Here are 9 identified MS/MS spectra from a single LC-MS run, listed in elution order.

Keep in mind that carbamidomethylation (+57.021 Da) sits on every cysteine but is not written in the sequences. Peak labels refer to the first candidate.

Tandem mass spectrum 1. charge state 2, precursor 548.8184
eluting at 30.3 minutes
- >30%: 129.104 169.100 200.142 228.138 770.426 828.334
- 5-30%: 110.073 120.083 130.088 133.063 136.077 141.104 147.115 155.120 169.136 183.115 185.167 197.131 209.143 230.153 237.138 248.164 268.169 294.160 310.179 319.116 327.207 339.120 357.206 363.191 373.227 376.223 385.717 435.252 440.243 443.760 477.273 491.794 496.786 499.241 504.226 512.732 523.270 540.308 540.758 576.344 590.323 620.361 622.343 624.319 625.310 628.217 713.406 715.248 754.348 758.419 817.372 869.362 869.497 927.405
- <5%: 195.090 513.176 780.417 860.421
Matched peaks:
110.07 → H immonium
129.10 → y(1)-H2O
130.09 → y(1)-NH3
147.12 → y(1)
195.09 → GH internal
200.14 → a(2)
209.14 → HV-CO internal
228.14 → b(2)
230.15 → y(2)-H2O
237.14 → HV internal
248.16 → y(2)
294.16 → VGH internal
310.18 → b(3)-NH3
327.21 → b(3)
357.21 → y(7)++
376.22 → y(4)
385.72 → y(8)++
435.25 → y(9)++
477.27 → y(5)
491.79 → y(10)++
540.31 → parent-NH3++
576.34 → y(6)
620.36 → b(6)
713.41 → y(7)
770.43 → y(8)
869.50 → y(9)
Ranked matches: {"NLVGHVTGATK": "99%"}
Formula: C47H81N15O15 | Error: +16.9 ppm | Intensity explained: 58% | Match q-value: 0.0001

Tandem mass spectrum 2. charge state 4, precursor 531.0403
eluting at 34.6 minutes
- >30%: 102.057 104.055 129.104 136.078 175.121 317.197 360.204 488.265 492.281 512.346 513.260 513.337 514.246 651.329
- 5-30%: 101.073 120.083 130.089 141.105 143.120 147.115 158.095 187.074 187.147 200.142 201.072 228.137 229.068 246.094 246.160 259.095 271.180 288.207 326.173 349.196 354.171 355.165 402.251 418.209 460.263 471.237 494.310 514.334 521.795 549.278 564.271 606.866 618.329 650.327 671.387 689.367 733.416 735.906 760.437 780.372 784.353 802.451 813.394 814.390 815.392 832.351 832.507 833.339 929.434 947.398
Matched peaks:
101.07 → Q immonium
102.06 → E immonium
136.08 → Y immonium
158.10 → y(1)-NH3
175.12 → y(1)
246.16 → y(2)
326.17 → y(5)++
355.17 → PAGE internal
360.20 → y(3)
471.24 → y(4)-NH3
488.27 → y(4)
494.31 → b(10)++
606.87 → b(13)++
651.33 → y(5)
671.39 → b(14)++
735.91 → b(15)++
760.44 → b(8)
780.37 → y(6)
Ranked matches: {"KVLAGAGYKVPAGEEYQNAR": "90%"}
Formula: C94H149N27O29 | Error: +14.4 ppm | Intensity explained: 31% | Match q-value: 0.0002
Looks chimeric with: MNYTAEMAK (2+), giving y(1) 147.12, b(2) 246.09, y(3) 349.20, y(5) 549.28, y(6) 650.33, y(7) 813.39

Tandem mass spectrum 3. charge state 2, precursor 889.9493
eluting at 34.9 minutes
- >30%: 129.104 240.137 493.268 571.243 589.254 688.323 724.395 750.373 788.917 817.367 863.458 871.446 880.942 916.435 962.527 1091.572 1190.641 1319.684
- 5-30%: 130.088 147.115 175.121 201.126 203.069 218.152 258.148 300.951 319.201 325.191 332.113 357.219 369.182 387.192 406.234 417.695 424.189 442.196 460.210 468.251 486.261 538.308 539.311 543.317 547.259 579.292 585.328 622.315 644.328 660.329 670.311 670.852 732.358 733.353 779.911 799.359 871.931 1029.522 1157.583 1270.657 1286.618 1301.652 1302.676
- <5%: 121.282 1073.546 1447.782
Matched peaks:
129.10 → y(1)-H2O
130.09 → y(1)-NH3
147.12 → y(1)
201.13 → y(2)-NH3
203.07 → b(2)
218.15 → y(2)
240.14 → EK-H2O internal
258.15 → EK internal
319.20 → y(3)
332.11 → b(3)
357.22 → KEV internal
369.18 → EKE-H2O internal
387.19 → EKE internal
406.23 → y(4)
442.20 → b(4)-H2O
460.21 → b(4)
486.26 → EKEV internal
493.27 → y(5)
571.24 → b(5)-H2O
579.29 → b(10)++
589.25 → b(5)
622.32 → y(6)
660.33 → a(6)
670.31 → b(6)-H2O
688.32 → b(6)
724.40 → y(13)++
732.36 → y(7)-H2O
750.37 → y(7)
779.91 → y(14)-H2O++
788.92 → y(14)++
799.36 → b(7)-H2O
817.37 → b(7)
863.46 → y(8)
880.94 → parent-H2O++
916.44 → b(8)
962.53 → y(9)
1029.52 → b(9)
1091.57 → y(10)
1157.58 → b(10)
1190.64 → y(11)
1286.62 → b(11)
1319.68 → y(12)
1447.78 → y(13)
Ranked matches: {"SDEKEVEVIQESSTAK": "99%"}
Formula: C73H123N19O32 | Error: +14.5 ppm | Intensity explained: 86% | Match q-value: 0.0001

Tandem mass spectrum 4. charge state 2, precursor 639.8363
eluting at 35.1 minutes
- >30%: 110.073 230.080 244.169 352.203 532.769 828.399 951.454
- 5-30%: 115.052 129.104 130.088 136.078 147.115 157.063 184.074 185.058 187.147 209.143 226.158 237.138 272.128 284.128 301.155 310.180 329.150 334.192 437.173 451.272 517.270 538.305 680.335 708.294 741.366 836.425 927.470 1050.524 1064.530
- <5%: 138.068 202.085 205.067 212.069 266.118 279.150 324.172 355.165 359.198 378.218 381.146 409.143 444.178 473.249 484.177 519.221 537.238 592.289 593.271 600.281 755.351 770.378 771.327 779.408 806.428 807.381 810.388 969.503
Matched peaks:
110.07 → H immonium
129.10 → y(1)-H2O
130.09 → y(1)-NH3
136.08 → Y immonium
147.12 → y(1)
187.15 → a(2)
209.14 → HV-CO internal
237.14 → HV internal
310.18 → y(2)
324.17 → HVS internal
334.19 → b(3)-H2O
352.20 → b(3)
451.27 → b(4)
473.25 → y(3)
532.77 → y(9)++
538.31 → b(5)
741.37 → y(6)
806.43 → b(8)
810.39 → y(7)-H2O
828.40 → y(7)
927.47 → y(8)
1064.53 → y(9)
Ranked matches: {"TIHVSPGNYYK": "99%"}
Formula: C59H87N15O17 | Error: +13.8 ppm | Intensity explained: 48% | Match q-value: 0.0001

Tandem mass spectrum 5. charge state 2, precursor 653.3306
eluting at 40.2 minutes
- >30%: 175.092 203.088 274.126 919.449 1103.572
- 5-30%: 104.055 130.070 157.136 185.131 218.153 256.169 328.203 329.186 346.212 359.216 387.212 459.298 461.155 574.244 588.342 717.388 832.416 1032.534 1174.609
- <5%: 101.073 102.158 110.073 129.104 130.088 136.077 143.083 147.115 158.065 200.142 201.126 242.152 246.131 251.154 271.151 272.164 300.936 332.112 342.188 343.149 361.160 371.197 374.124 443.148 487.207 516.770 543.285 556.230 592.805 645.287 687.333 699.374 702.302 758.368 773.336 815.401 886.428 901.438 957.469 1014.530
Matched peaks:
101.07 → Q immonium
104.06 → M immonium
129.10 → y(1)-H2O
130.09 → y(1)-NH3
143.08 → AA internal
147.12 → y(1)
157.14 → AL-CO internal
175.09 → a(2)
185.13 → AL internal
200.14 → y(2)-H2O
201.13 → y(2)-NH3
203.09 → b(2)
218.15 → y(2)
242.15 → LQ internal
246.13 → a(3)
256.17 → AAL internal
272.16 → ALS internal
274.13 → b(3)
328.20 → y(3)-H2O
329.19 → y(3)-NH3
332.11 → SDE internal
346.21 → y(3)
359.22 → a(4)
371.20 → ELQ internal
374.12 → DEE internal
387.21 → b(4)
459.30 → y(4)
461.16 → SDEE internal
487.21 → DEEL internal
516.77 → y(9)++
543.29 → y(10)-H2O++
588.34 → y(5)
699.37 → y(6)-H2O
717.39 → y(6)
832.42 → y(7)
901.44 → y(8)-H2O
919.45 → y(8)
1014.53 → y(9)-H2O
1032.53 → y(9)
1103.57 → y(10)
1174.61 → y(11)
Ranked matches: {"MAALSDEELQAK": "99%"}
Formula: C54H92N14O21S | Error: +14.1 ppm | Intensity explained: 90% | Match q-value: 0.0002

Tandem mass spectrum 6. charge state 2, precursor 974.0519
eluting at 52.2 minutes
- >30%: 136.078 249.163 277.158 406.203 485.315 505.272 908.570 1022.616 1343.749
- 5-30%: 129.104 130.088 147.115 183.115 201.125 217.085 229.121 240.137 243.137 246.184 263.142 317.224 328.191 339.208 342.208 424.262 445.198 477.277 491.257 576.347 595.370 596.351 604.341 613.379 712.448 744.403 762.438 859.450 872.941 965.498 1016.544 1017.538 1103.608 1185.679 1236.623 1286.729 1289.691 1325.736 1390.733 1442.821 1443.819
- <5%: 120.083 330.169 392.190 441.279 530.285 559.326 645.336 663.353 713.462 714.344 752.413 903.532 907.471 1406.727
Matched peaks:
129.10 → y(1)-H2O
130.09 → y(1)-NH3
136.08 → Y immonium
147.12 → y(1)
201.13 → EV-CO internal
229.12 → EV internal
240.14 → PAA internal
243.14 → IE internal
246.18 → y(2)
249.16 → a(2)
277.16 → b(2)
317.22 → y(3)
328.19 → EVV internal
339.21 → PAAV internal
342.21 → IEV internal
406.20 → b(3)
424.26 → PVVQ internal
441.28 → IEVV internal
477.28 → a(4)
485.32 → y(5)
505.27 → b(4)
576.35 → a(5)
596.35 → y(6)-NH3
604.34 → b(5)
613.38 → y(6)
712.45 → y(7)
744.40 → b(7)-H2O
762.44 → y(15)-H2O++
907.47 → b(8)-H2O
908.57 → y(9)
1022.62 → y(10)
1185.68 → y(11)
1286.73 → y(12)
1325.74 → y(13)-H2O
1343.75 → y(13)
1442.82 → y(14)
1443.82 → y(14) 13C
Ranked matches: {"YIEVVGTYNPVVQPAAVK": "90%"}
Formula: C91H143N21O26 | Error: +19.5 ppm | Intensity explained: 82% | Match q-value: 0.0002

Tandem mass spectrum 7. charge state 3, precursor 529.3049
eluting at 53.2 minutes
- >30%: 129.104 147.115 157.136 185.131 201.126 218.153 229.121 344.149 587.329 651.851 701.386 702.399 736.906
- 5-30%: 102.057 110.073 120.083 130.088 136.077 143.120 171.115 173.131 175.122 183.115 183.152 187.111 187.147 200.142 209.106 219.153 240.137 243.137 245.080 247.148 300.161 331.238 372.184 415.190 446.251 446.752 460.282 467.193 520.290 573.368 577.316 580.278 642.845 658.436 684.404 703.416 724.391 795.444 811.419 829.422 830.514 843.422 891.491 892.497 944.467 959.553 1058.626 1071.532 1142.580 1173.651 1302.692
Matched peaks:
102.06 → E immonium
129.10 → y(1)-H2O
130.09 → y(1)-NH3
143.12 → AV-CO internal
147.12 → y(1)
157.14 → a(2)
171.12 → AV internal
185.13 → b(2)
200.14 → y(2)-H2O
201.13 → y(2)-NH3
218.15 → y(2)
229.12 → VE internal
243.14 → EI internal
245.08 → ED internal
300.16 → AVE internal
331.24 → y(3)
344.15 → VED internal
372.18 → EIE internal
415.19 → AVED internal
460.28 → y(4)
573.37 → y(5)
587.33 → y(10)++
642.85 → y(11)-H2O++
651.85 → y(11)++
684.40 → y(6)-H2O
701.39 → y(12)++
736.91 → y(13)++
830.51 → y(7)
959.55 → y(8)
1058.63 → y(9)
1173.65 → y(10)
1302.69 → y(11)
Ranked matches: {"LAVEDVEKEIELAK": "90%"}
Formula: C70H120N16O25 | Error: +20.0 ppm | Intensity explained: 73% | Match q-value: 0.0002
Looks chimeric with: VFSFGPTFR (2+), giving y(1) 175.12, b(2) 247.15, y(4) 520.29, y(5) 577.32, y(6) 724.39, y(7) 811.42

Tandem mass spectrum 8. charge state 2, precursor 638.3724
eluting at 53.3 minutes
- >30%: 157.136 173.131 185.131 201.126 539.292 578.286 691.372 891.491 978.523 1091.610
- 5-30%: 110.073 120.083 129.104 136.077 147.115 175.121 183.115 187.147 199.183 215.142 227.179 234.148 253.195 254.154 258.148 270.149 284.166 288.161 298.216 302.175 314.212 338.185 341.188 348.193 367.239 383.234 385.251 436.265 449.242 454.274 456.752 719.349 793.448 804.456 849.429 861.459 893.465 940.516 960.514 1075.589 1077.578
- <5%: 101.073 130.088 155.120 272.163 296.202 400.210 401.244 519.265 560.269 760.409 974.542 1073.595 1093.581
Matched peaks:
129.10 → y(1)-H2O
130.09 → y(1)-NH3
147.12 → y(1)
157.14 → a(2)
185.13 → b(2)
199.18 → LL-CO internal
227.18 → LL internal
234.15 → y(2)
270.15 → LSS-H2O internal
288.16 → LSS internal
296.20 → LLS-H2O internal
298.22 → b(3)
314.21 → LLS internal
348.19 → y(3)
367.24 → b(4)-H2O
385.25 → b(4)
401.24 → LLSS internal
449.24 → y(4)
454.27 → b(5)-H2O
560.27 → y(5)-H2O
578.29 → y(5)
691.37 → y(6)
804.46 → y(7)
891.49 → y(8)
960.51 → y(9)-H2O
978.52 → y(9)
1073.60 → y(10)-H2O
1091.61 → y(10)
Ranked matches: {"ALLSSILETNSK": "95%"}
Formula: C55H98N14O20 | Error: +17.3 ppm | Intensity explained: 59%
Looks chimeric with: TVTITLQWDAK (2+), giving b(2) 201.13, b(3) 302.18, y(4) 519.27, y(6) 760.41, y(7) 861.46, y(8) 974.54, y(9) 1075.59

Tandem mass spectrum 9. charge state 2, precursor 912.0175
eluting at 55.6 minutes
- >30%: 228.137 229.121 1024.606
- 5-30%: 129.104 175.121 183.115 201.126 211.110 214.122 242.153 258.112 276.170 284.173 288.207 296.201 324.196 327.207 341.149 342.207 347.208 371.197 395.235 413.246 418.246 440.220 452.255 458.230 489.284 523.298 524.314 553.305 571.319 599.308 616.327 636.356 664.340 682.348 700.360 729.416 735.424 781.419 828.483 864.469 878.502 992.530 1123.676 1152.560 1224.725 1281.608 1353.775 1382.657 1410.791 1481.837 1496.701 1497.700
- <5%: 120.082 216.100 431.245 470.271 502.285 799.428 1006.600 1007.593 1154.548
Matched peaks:
120.08 → F immonium
129.10 → y(1)-H2O
201.13 → a(2)
211.11 → b(2)-H2O
228.14 → LN internal
229.12 → b(2)
242.15 → LAG internal
258.11 → AGE internal
284.17 → y(2)
296.20 → VPV internal
324.20 → b(3)-H2O
327.21 → VLN internal
342.21 → b(3)
371.20 → LAGE internal
395.24 → b(4)-H2O
413.25 → b(4)
431.25 → y(3)
452.26 → b(5)-H2O
470.27 → b(5)
502.29 → y(4)
571.32 → a(6)
599.31 → b(6)
616.33 → y(5)
682.35 → b(7)-H2O
700.36 → b(7)
729.42 → y(6)
781.42 → b(8)-H2O
799.43 → b(8)
828.48 → y(7)
1024.61 → y(9)
1123.68 → y(10)
1224.73 → y(11)
1353.78 → y(12)
1410.79 → y(13)
1481.84 → y(14)
Ranked matches: {"EVLAGETVPVVLNAFHK": "99%"}
Formula: C84H135N21O24 | Error: +11.8 ppm | Intensity explained: 65% | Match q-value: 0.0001

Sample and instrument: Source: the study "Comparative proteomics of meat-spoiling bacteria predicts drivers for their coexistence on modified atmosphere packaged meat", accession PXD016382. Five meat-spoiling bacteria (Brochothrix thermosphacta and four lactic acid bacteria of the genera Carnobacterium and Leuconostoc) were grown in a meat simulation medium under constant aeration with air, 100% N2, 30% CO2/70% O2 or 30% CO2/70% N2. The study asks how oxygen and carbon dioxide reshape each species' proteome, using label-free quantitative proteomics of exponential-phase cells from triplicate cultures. Digest: trypsin. The peptide ions were fragmented by HCD; the mass spectrometer was Q Exactive HF-X.